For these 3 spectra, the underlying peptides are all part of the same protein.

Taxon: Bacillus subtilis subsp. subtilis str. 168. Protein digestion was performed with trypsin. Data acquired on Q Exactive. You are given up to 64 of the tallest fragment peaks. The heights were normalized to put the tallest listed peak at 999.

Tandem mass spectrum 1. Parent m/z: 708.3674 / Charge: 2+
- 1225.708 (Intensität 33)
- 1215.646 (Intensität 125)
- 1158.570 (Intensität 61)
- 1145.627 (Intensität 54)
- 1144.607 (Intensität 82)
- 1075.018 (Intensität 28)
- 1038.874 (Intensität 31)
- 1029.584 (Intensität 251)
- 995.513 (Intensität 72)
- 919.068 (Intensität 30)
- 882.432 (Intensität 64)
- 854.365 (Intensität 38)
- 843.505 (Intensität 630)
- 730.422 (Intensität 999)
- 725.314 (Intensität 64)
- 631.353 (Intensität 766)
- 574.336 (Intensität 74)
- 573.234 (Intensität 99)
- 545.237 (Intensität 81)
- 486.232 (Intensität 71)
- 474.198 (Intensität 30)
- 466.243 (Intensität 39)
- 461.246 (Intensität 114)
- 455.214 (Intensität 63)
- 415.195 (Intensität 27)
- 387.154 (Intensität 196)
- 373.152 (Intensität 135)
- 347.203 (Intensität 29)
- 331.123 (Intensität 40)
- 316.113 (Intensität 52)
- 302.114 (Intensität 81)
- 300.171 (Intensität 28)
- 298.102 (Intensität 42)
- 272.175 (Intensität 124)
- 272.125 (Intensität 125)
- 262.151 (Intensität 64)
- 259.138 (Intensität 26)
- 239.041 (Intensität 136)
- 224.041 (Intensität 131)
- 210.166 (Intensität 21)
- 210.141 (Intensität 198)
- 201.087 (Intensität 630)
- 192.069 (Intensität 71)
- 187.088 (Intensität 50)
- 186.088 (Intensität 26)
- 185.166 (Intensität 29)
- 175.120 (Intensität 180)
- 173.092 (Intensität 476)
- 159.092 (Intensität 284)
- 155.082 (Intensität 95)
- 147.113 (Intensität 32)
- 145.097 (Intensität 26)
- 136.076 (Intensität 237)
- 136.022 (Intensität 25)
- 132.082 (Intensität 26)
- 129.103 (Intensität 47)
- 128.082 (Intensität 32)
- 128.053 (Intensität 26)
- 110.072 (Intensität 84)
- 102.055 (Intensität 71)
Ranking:
#1 AEADWIVGINATR, near certain, 99%
Fragment assignments:
102.06  immonium E
159.09  immonium W
173.09  a2
175.12  y1
186.09  internal NA
201.09  b2
259.14  y2-NH3
272.13  b3
272.18  internal WI-CO
298.10  internal EAD-H2O
300.17  internal WI
302.11  internal DW
316.11  internal EAD
347.20  y3
373.15  internal ADW
387.15  b4
461.25  y4
486.23  internal ADWI
545.24  a5
573.23  b5
574.34  y5
631.35  y6
730.42  y7
843.51  y8
1029.58  y9
1144.61  y10
1215.65  y11

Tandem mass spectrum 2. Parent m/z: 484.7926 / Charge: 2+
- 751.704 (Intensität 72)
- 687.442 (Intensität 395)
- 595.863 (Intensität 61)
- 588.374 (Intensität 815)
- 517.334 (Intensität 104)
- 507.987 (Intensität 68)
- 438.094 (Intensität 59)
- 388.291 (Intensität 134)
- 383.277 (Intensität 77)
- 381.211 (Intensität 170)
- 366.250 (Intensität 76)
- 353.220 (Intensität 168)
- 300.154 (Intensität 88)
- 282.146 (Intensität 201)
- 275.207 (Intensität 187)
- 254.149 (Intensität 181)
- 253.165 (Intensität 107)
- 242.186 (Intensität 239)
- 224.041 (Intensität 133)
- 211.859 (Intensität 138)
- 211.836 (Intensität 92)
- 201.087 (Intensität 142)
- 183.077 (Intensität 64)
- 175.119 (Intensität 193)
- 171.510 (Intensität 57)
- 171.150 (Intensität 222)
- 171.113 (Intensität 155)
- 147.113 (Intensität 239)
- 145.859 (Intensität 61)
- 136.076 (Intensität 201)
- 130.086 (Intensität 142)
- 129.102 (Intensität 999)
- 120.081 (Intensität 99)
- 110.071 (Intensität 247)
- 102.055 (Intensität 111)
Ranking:
#1 (-17.03)-QAVVAELKK, near certain, 99%
Fragment assignments:
102.06  immonium E
129.10  y1-H2O
130.09  y1-NH3
147.11  y1
171.11  internal AV
183.08  b2
201.09  internal AE
242.19  internal LK
254.15  a3
275.21  y2
282.15  b3
300.15  internal VAE
353.22  a4
381.21  b4
388.29  y3
517.33  y4
588.37  y5
687.44  y6

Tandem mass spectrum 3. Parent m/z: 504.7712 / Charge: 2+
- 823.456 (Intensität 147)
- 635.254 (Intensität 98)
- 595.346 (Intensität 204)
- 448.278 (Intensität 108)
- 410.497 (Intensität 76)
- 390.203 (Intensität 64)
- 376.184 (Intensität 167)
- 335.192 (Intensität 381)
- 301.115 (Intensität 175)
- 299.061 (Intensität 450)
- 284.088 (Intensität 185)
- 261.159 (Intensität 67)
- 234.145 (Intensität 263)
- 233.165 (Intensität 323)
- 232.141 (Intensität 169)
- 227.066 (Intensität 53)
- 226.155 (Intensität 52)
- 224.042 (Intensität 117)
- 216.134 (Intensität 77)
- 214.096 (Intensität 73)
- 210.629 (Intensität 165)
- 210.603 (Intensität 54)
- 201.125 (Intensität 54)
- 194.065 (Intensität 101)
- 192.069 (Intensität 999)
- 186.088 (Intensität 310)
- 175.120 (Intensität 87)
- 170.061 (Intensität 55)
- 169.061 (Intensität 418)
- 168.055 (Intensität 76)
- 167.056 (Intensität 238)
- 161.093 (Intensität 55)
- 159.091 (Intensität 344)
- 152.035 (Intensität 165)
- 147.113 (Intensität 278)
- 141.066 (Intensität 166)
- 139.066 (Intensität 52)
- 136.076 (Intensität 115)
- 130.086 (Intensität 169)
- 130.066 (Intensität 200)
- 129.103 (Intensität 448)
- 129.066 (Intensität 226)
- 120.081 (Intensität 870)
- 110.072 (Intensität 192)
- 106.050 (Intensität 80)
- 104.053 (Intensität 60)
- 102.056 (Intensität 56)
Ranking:
#1 GQDIFITSK, near certain, 99%
Fragment assignments:
120.08  immonium F
129.10  y1-H2O
130.09  y1-NH3
147.11  y1
169.06  b2-NH3
186.09  b2
216.13  y2-H2O
234.15  y2
284.09  b3-NH3
301.12  b3
335.19  y3
448.28  y4
595.35  y5
823.46  y7

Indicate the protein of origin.
DNA topoisomerase 3 (topB, P96583).

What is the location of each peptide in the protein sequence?
AEADWIVGINATR (164-176), QAVVAELKK (255-263), GQDIFITSK (535-543).

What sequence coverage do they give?
The protein has 727 residues and they cover 31 of them (4%).